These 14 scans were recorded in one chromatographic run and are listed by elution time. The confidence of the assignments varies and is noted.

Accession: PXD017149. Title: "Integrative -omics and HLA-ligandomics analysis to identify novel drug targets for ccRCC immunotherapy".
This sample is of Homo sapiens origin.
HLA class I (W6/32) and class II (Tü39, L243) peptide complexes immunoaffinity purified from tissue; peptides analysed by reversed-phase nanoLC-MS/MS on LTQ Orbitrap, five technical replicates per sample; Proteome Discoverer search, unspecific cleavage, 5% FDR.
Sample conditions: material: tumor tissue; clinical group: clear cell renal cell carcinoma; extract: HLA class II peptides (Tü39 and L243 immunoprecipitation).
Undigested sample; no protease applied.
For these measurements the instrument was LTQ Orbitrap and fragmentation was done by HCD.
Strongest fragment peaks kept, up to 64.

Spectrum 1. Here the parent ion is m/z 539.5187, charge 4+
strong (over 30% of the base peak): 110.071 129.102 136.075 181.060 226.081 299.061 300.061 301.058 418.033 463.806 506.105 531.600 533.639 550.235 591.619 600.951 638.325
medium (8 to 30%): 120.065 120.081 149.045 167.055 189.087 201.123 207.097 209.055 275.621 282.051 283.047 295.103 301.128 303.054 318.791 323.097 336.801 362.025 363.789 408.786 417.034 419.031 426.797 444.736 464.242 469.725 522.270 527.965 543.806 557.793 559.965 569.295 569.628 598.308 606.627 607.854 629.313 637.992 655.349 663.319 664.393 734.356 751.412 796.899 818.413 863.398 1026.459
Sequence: ENGGARLAEYHAKATEHLST - tentative
Fragment matches:
- 110.071: imm(H)
- 120.065: y1
- 136.075: imm(Y)
- 189.087: y2-H2O
- 207.097: y2
- 226.081: b2-H2O
- 629.313: y11^2
- 637.992: y18^3
- 638.325: y18^3 M+1

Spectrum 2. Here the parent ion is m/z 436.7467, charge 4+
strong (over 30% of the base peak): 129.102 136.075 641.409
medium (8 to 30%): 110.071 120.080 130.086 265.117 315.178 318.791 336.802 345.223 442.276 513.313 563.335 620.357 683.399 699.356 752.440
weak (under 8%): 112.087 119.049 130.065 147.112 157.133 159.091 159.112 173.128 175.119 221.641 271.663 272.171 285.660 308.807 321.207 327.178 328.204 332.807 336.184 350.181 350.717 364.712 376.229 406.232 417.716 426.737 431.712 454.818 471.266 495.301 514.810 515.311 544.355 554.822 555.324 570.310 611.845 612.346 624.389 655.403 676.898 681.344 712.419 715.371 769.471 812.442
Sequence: YEHRIYLQPGRLAK - fairly confident
Fragment matches:
- 110.071: imm(H)
- 112.087: imm(R-NH3)
- 129.102: y1-H2O
- 130.086: y1-NH3
- 136.075: imm(Y)
- 147.112: y1
- 265.117: a2
- 321.207: y6^2
- 350.181: b5^2
- 431.712: b6^2
- 495.301: int PGRLA
- 544.355: y5
- 570.310: int HRIY
- 641.409: y6
- 681.344: b5-H2O
- 699.356: b5
- 752.440: y7-NH3
- 769.471: y7

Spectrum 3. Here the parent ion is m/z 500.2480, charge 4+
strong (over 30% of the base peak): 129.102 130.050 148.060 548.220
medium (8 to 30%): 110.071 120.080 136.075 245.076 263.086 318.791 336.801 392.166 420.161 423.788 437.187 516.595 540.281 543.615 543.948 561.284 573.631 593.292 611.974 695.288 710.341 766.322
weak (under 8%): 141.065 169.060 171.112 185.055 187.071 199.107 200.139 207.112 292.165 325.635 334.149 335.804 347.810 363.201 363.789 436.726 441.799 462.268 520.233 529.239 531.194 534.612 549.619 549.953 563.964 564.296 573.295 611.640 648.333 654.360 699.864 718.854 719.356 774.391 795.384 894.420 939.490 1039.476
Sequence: EGNHQFAKYKSFKVADE - fairly confident
Fragment matches:
- 110.071: imm(H)
- 120.080: imm(F)
- 130.050: y1-H2O
- 136.075: imm(Y)
- 148.060: y1
- 169.060: b2-H2O
- 171.112: int VA
- 187.071: b2
- 200.139: int AK
- 245.076: y2-H2O
- 263.086: y2
- 292.165: int KY
- 363.201: int AKY
- 420.161: b4-H2O
- 437.187: int GNHQ
- 462.268: int SFKV
- 529.239: b9-H2O^2
- 548.220: b5-H2O
- 561.284: y5
- 593.292: b10-H2O^2
- 695.288: b6-H2O
- 710.341: b12-H2O^2
- 766.322: b7-H2O
- 774.391: b13-H2O^2
- 795.384: y7
- 894.420: b8-H2O

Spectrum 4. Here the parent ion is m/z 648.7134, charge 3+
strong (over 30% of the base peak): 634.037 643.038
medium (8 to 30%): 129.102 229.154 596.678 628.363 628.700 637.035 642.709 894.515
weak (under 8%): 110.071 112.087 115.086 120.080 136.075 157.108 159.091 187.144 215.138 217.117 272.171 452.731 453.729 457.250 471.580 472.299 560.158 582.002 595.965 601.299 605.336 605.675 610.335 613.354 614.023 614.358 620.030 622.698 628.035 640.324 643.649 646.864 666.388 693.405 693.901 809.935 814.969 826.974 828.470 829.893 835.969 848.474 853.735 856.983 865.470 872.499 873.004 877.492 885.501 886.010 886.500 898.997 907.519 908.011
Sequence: ITGYRLTVGLTRRGQPR - fairly confident
Fragment matches:
- 112.087: imm(R-NH3)
- 136.075: imm(Y)
- 157.108: y1-H2O
- 187.144: a2
- 215.138: b2
- 272.171: y2
- 457.250: y4
- 613.354: y5
- 642.709: parent-H2O^3
- 643.038: parent-NH3^3
- 666.388: b12^2
- 828.470: b15-NH3^2
- 856.983: y15-NH3^2
- 885.501: b16^2
- 886.010: b16^2 M+1
- 886.500: b8-H2O
- 907.519: y16-NH3^2

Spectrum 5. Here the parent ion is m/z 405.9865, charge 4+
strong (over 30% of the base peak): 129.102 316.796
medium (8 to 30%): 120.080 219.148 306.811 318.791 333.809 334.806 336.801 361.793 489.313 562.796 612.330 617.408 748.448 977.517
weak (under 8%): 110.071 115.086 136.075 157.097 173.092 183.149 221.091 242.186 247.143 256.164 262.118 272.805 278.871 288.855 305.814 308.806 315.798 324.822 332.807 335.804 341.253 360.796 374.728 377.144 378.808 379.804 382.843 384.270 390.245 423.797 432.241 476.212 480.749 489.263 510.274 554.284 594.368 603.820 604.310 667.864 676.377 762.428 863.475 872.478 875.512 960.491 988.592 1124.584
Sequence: GVIKVFNDMKVRKS - confident
Fragment matches:
- 120.080: imm(F)
- 129.102: a2
- 157.097: b2
- 219.148: int VF-CO
- 242.186: a3
- 247.143: int VF
- 262.118: int FN
- 341.253: int VIK
- 374.728: y6^2
- 377.144: int FND
- 384.270: int KVR
- 390.245: y3
- 432.241: y7^2
- 476.212: int VFND
- 480.749: y8-NH3^2
- 489.263: y8^2
- 489.313: y4
- 554.284: y9-NH3^2
- 562.796: y9^2
- 603.820: y10-NH3^2
- 612.330: y10^2
- 617.408: y5
- 667.864: y11-NH3^2
- 676.377: y11^2
- 748.448: y6
- 863.475: y7
- 960.491: y8-NH3
- 977.517: y8
- 1124.584: y9

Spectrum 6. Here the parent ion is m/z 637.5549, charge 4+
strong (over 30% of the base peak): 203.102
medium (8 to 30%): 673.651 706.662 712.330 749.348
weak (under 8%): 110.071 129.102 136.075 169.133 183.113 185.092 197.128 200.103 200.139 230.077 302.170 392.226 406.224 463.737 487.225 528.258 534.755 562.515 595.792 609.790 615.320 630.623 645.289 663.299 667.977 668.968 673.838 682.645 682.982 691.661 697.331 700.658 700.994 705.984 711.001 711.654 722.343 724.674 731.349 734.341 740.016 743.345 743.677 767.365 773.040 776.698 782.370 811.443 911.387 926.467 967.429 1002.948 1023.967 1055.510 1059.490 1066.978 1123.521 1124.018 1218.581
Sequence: PDMKRCYRAPQSTSTTTLASTMT - tentative
Fragment matches:
- 136.075: imm(Y)
- 185.092: a2
- 609.790: b10^2
- 673.838: b11^2
- 926.467: y9
- 1218.581: b10

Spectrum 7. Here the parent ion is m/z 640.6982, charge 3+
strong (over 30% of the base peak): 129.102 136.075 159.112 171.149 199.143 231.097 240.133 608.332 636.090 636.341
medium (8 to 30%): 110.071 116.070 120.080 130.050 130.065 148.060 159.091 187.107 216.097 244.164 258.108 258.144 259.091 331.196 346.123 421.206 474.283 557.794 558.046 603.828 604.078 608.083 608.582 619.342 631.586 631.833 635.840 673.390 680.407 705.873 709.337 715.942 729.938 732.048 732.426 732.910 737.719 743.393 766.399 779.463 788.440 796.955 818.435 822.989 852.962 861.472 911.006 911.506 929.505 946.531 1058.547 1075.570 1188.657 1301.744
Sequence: VVEKYLLEKSRLVSQE - confident
Fragment matches:
- 130.050: y1-H2O
- 136.075: imm(Y)
- 148.060: y1
- 159.112: int VS-CO
- 171.149: a2
- 187.107: int VS
- 199.143: b2
- 216.097: int SQ
- 240.133: int EK-H2O
- 258.108: y2-H2O
- 258.144: int EK
- 259.091: y2-NH3
- 346.123: y3-NH3
- 421.206: int EKY
- 619.342: b5
- 673.390: b11^2
- 729.938: b12^2
- 732.426: b6
- 732.910: y12^2
- 779.463: b13^2
- 788.440: y13-NH3^2
- 796.955: y13^2
- 818.435: y7
- 822.989: b14^2
- 852.962: y14-NH3^2
- 861.472: y14^2
- 911.006: y15^2
- 911.506: y15^2 M+1
- 929.505: y8-NH3
- 946.531: y8
- 1058.547: y9-NH3
- 1075.570: y9
- 1188.657: y10
- 1301.744: y11

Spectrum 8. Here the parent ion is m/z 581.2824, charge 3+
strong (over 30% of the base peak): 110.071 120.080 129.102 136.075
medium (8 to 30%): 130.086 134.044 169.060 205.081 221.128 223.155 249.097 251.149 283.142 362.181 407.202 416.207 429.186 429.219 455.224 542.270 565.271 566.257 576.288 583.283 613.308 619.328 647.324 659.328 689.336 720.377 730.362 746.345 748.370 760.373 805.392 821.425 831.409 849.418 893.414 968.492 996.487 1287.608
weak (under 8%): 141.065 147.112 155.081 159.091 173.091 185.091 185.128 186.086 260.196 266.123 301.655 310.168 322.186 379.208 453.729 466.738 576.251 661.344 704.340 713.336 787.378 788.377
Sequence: ANSRFATTFYQHLAD - confident
Fragment matches:
- 110.071: imm(H)
- 120.080: imm(F)
- 134.044: y1
- 136.075: imm(Y)
- 155.081: int AT-H2O
- 169.060: b2-NH3
- 173.091: int AT
- 185.128: int LA
- 186.086: b2
- 205.081: y2
- 223.155: int HL-CO
- 251.149: int HL
- 266.123: int QH
- 283.142: y5-H2O^2
- 322.186: int HLA
- 379.208: int QHL
- 416.207: b8-H2O^2
- 429.186: int YQH
- 429.219: b4
- 455.224: y4
- 542.270: int YQHL
- 565.271: y5-H2O
- 566.257: y5-NH3
- 576.251: int FYQH
- 576.288: b5
- 583.283: y5
- 619.328: a6
- 647.324: b6
- 720.377: a7
- 730.362: b7-H2O
- 746.345: y6
- 748.370: b7
- 760.373: b13-H2O^2
- 821.425: a8
- 831.409: b8-H2O
- 849.418: b8
- 893.414: y7
- 968.492: a9
- 996.487: b9
- 1287.608: b11

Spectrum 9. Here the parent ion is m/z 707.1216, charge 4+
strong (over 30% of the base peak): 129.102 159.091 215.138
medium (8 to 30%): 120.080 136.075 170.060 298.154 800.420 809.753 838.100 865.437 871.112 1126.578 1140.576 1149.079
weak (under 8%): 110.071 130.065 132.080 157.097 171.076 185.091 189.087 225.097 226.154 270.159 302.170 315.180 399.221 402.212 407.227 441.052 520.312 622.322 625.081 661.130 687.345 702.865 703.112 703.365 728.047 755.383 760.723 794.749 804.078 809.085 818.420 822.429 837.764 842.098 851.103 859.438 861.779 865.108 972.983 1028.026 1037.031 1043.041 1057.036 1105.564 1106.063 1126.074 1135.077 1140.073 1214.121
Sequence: WKSHKWDRELISERWKNFPSPV - fairly confident
Fragment matches:
- 110.071: imm(H)
- 120.080: imm(F)
- 157.097: int PS-CO
- 159.091: imm(W)
- 185.091: int PS
- 215.138: y2
- 225.097: int SH
- 298.154: b2-NH3
- 302.170: y3
- 315.180: b2
- 399.221: y4
- 402.212: b3
- 702.865: parent-NH3^4
- 703.112: parent-NH3^4 M+1
- 703.365: parent-NH3^4 M+2
- 760.723: b17^3
- 809.753: b18^3
- 837.764: y20^3
- 838.100: y20^3 M+1
- 842.098: b19^3
- 871.112: b20^3
- 1214.121: b18^2

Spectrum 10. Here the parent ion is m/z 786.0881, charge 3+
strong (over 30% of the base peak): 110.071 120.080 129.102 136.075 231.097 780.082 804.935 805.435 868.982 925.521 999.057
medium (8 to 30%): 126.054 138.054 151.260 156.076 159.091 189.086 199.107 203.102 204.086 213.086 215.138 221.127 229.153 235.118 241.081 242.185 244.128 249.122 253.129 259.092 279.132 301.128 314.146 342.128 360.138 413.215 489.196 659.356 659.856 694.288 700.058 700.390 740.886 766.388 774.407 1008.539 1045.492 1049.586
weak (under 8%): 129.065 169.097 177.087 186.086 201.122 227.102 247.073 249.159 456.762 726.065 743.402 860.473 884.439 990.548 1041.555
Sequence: EETFLKKYLYEIARRHPY - confident
Fragment matches:
- 110.071: imm(H)
- 120.080: imm(F)
- 136.075: imm(Y)
- 221.127: int TF-CO
- 231.097: a2
- 235.118: int HP
- 241.081: b2-H2O
- 242.185: int LK
- 249.122: int TF
- 259.092: b2
- 279.132: y2
- 342.128: b3-H2O
- 360.138: b3
- 456.762: y7^2
- 489.196: b4-H2O
- 659.356: y10^2
- 659.856: y10^2 M+1
- 700.058: y16^3
- 700.390: y16^3 M+1
- 740.886: y11^2
- 780.082: parent-H2O^3
- 804.935: y12^2
- 805.435: y12^2 M+1
- 860.473: y13-NH3^2
- 868.982: y13^2
- 925.521: y14^2
- 990.548: y15-NH3^2
- 999.057: y15^2
- 1041.555: y8
- 1049.586: y16^2

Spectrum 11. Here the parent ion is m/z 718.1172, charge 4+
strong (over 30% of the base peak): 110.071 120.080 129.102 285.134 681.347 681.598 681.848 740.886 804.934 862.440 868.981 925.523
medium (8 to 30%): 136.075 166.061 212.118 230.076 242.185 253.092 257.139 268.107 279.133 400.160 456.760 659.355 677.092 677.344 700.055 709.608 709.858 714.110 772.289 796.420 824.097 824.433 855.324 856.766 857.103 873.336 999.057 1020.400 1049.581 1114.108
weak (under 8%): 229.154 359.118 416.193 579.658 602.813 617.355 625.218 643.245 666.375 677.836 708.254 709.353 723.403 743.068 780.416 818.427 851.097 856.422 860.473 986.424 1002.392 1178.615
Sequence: FHDNEETFLKKYLYEIARRHPY - confident
Fragment matches:
- 110.071: imm(H)
- 120.080: imm(F)
- 136.075: imm(Y)
- 230.076: int DN
- 242.185: int LK
- 253.092: int HD
- 257.139: a2
- 279.133: y2
- 285.134: b2
- 359.118: int DNE
- 400.160: b3
- 416.193: y3
- 456.760: y7^2
- 579.658: y13^3
- 602.813: y9^2
- 617.355: y14^3
- 643.245: b5
- 659.355: y10^2
- 666.375: y15^3
- 681.347: y21^4
- 681.598: y21^4 M+1
- 681.848: y21^4 M+2
- 700.055: y16^3
- 740.886: y11^2
- 743.068: y17^3
- 772.289: b6
- 796.420: y12-NH3^2
- 804.934: y12^2
- 824.097: y19^3
- 824.433: y19^3 M+1
- 855.324: b7-H2O
- 860.473: y13-NH3^2
- 862.440: y20^3
- 868.981: y13^2
- 873.336: b7
- 925.523: y14^2
- 999.057: y15^2
- 1002.392: b8-H2O
- 1020.400: b8
- 1049.581: y16^2
- 1114.108: y17^2
- 1178.615: y18^2

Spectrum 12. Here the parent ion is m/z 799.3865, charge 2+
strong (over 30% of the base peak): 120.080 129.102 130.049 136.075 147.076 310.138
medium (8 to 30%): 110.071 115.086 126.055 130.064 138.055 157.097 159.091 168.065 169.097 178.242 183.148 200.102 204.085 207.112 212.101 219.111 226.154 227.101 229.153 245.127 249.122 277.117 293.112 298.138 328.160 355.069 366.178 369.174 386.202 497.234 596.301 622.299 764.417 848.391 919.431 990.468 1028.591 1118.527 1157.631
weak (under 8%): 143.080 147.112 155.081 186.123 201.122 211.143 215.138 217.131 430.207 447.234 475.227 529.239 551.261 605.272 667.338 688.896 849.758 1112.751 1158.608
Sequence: AAGQFFPEAAQVAYQ - confident
Fragment matches:
- 115.086: a2
- 120.080: imm(F)
- 130.049: y1-NH3
- 136.075: imm(Y)
- 143.080: b2
- 147.076: y1
- 200.102: b3
- 217.131: int FP-CO
- 227.101: int PE
- 245.127: int FP
- 293.112: y2-NH3
- 298.138: int PEA
- 310.138: y2
- 328.160: b4
- 369.174: int PEAA
- 447.234: a5
- 475.227: b5
- 497.234: int PEAAQ
- 596.301: int PEAAQV
- 605.272: b6-NH3
- 622.299: b6
- 848.391: b8
- 919.431: b9
- 990.468: b10
- 1118.527: b11

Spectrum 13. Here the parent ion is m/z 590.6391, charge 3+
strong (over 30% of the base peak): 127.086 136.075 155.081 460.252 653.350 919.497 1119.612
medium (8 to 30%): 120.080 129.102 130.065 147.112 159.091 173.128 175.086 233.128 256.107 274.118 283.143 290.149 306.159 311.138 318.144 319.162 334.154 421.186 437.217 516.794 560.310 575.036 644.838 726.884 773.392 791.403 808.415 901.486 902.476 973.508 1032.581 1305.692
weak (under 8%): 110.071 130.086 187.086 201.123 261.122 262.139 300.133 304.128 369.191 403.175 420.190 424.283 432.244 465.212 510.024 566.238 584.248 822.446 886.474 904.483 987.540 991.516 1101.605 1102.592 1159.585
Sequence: GPYFWSLPSRFLGDK - confident
Fragment matches:
- 120.080: imm(F)
- 127.086: a2
- 129.102: y1-H2O
- 130.086: y1-NH3
- 136.075: imm(Y)
- 147.112: y1
- 155.081: b2
- 159.091: imm(W)
- 173.128: int SL-CO
- 201.123: int SL
- 233.128: int PY-CO
- 256.107: int WS-H2O
- 261.122: int PY
- 262.139: y2
- 274.118: int WS
- 283.143: int YF-CO
- 290.149: a3
- 300.133: b3-H2O
- 306.159: int FW-CO
- 311.138: int YF
- 318.144: b3
- 319.162: y3
- 334.154: int FW
- 403.175: int FWS-H2O
- 421.186: int FWS
- 432.244: y4
- 437.217: a4
- 460.252: y8^2
- 465.212: b4
- 516.794: y9^2
- 560.310: y10^2
- 584.248: int YFWS
- 644.838: y11-NH3^2
- 653.350: y11^2
- 726.884: y12^2
- 808.415: y13^2
- 822.446: y7
- 901.486: y8-H2O
- 902.476: y8-NH3
- 919.497: y8
- 1032.581: y9
- 1101.605: y10-H2O
- 1102.592: y10-NH3
- 1119.612: y10
- 1305.692: y11

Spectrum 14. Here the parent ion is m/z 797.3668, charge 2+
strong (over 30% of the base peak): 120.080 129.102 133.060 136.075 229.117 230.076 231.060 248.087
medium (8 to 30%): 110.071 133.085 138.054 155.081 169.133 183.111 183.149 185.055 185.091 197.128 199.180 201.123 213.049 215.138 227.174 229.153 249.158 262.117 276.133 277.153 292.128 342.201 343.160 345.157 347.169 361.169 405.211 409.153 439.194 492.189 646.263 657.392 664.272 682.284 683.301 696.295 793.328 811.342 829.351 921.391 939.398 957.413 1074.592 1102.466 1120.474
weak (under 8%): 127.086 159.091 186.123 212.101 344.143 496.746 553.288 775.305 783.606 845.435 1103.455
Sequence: GGFM[Oxidation]TTAFQYIIDN - confident
Fragment matches:
- 120.080: imm(F)
- 133.060: y1
- 136.075: imm(Y)
- 199.180: int II-CO
- 201.123: int ID-CO
- 227.174: int II
- 229.117: int ID
- 230.076: y2-H2O
- 231.060: y2-NH3
- 248.087: y2
- 249.158: int YI-CO
- 262.117: b3
- 276.133: int FQ
- 277.153: int YI
- 292.128: int QY
- 342.201: int IID
- 343.160: y3-H2O
- 344.143: y3-NH3
- 345.157: b4-CH4SO
- 347.169: int AFQ
- 361.169: y3
- 405.211: int QYI
- 409.153: b4
- 439.194: int FQY
- 492.189: b5-H2O
- 664.272: b7-H2O
- 682.284: b7
- 811.342: b8-H2O
- 829.351: b8
- 939.398: b9-H2O
- 957.413: b9
- 1102.466: b10-H2O
- 1103.455: b10-NH3
- 1120.474: b10